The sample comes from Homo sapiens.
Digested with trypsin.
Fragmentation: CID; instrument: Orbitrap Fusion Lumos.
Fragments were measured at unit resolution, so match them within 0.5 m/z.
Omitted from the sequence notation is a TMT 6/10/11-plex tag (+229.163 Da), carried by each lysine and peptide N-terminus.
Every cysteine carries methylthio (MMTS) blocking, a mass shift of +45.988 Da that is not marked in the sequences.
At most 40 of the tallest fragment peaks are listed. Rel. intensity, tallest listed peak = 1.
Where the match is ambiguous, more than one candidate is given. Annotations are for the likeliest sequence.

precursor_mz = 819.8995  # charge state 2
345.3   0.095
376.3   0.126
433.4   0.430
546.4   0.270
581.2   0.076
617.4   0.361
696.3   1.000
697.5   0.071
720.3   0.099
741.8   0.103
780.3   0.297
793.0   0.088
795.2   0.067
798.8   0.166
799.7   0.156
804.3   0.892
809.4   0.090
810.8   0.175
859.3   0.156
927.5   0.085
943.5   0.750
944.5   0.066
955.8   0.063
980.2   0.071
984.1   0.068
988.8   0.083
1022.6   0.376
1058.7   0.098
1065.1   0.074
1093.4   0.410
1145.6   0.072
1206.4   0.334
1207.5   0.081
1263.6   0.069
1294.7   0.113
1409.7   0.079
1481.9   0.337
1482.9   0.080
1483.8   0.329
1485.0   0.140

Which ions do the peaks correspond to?
696.3: b4
943.5: y6
433.4: y2
1093.4: b7
1022.6: b6
617.4: y4
1206.4: b8
780.3: y5
546.4: y3
810.8: p-H2O 2+
859.3: b5
376.3: y1
1294.7: y9
1058.7: y7
345.3: b1
1207.5: b8 13C
581.2: b3
1145.6: y8
1263.6: b9
944.5: y6 13C

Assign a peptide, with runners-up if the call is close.
DCSDYYAIGK - almost certain, 99%

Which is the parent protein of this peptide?
Fibroleukin (FGL2, Q14314), residues 212 to 221.

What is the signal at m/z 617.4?
For m/z 617.4, the assignment is y4: the last 4 residues (AIGK), charge 1+.

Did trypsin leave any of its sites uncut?
None present.

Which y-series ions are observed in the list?
y1, y2, y3, y4, y5, y6, y7, y8 and y9.